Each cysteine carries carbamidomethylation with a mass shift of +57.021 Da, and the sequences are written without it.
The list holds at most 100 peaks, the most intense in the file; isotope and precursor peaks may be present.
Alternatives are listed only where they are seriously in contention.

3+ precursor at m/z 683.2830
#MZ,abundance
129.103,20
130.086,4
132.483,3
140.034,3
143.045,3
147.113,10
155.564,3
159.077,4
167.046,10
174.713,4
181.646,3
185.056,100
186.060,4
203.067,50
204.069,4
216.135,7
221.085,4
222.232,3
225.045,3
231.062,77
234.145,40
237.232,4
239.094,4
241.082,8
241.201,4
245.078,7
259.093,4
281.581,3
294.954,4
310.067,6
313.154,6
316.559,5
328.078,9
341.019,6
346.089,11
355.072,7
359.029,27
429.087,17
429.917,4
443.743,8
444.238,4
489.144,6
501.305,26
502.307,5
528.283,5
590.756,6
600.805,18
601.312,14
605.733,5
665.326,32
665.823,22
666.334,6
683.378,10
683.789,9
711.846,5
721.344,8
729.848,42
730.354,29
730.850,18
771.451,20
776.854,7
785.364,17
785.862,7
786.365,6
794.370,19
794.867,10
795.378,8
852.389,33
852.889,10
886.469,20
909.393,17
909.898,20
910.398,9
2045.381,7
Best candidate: DDDDEEENAEDRNPGLSK (confidence 0.99)
Modifications: none | Precursor error: +1.1 ppm | Share of listed intensity explained: 60% | Cleavages seen: 11 of 17 | Measured neutral mass: 2046.827 Da | Order not fixed by the main ion series: N8-E10, R12-N13, P14-L16
Labelled peaks: 129.103 [y1-H2O], 130.086 [y1-NH3], 147.113 [y1], 203.067 [a2], 204.069 [a2 isotope], 216.135 [y2-H2O], 231.062 [b2], 234.145 [y2], 241.082 [internal EE-H2O], 245.078 [internal DE], 259.093 [internal EE], 328.078 [b3-H2O], 346.089 [b3], 443.743 [y8++], 501.305 [y5], 502.307 [y5 isotope], 600.805 [y11++], 665.326 [y12++], 665.823 [y12++ isotope], 729.848 [y13++], 730.354 [y13++ isotope], 730.850 [y13++ 2nd isotope], 771.451 [y7], 785.364 [y14-H2O++], 785.862 [y14-H2O++ isotope], 786.365 [y14-H2O++ 2nd isotope], 794.370 [y14++], 794.867 [y14++ isotope], 886.469 [y8], 909.393 [y16++], 909.898 [y16++ isotope], 910.398 [y16++ 2nd isotope]

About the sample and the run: Source organism: Homo sapiens. For these spectra the fragmentation method was HCD.